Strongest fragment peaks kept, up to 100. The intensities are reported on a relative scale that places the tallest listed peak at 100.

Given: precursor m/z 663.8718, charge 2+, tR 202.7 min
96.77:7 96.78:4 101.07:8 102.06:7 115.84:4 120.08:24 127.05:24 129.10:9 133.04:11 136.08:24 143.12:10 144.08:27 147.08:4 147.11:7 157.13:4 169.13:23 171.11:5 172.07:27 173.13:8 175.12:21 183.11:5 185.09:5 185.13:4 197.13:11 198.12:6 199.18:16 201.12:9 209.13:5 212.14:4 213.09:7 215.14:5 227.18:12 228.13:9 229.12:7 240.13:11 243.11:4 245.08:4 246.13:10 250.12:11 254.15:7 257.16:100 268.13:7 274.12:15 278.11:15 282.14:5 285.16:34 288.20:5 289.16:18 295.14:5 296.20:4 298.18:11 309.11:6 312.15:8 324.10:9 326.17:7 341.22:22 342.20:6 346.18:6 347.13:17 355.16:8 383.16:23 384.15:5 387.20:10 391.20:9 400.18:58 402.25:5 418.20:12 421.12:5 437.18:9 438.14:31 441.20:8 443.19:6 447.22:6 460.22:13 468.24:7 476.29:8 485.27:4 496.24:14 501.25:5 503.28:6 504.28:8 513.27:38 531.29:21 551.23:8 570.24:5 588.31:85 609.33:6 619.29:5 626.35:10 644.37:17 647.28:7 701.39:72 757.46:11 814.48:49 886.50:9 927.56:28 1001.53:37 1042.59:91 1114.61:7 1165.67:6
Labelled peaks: y(1) 175.12, y(2) 289.16, y(3) 418.20, y(4) 531.29, y(5) 588.31, y(6) 701.39, y(7) 814.48, y(8) 927.56, y(9) 1042.59, b(1) 172.07, b(2) 285.16, b(3) 400.18, b(4) 513.27, b(5) 626.35, b(2)-NH3 268.13, b(3)-NH3 383.16, b(4)-NH3 496.24, b(5)-NH3 609.33, a(1) 144.08, a(2) 257.16, a(4) 485.27, internal LG-CO 143.12, internal LG 171.11, internal LL-CO 199.18, internal LD-CO 201.12, internal LL 227.18, internal LD 229.12, internal LDL 342.20, imm(E) 102.06
Candidate: (+57.02)-NLDLLLGLENR, probability 0.75 or something else, probability 0.25
Measured neutral mass: 1325.729 Da

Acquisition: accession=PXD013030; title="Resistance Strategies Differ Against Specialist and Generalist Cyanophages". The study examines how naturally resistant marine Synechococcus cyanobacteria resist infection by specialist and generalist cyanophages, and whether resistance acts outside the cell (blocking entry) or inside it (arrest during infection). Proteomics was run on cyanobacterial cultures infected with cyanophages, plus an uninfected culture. Sample details: organism: Synechococcus; treatment: cyanophage infection. The digestion used trypsin. Instrument: Q Exactive, HCD.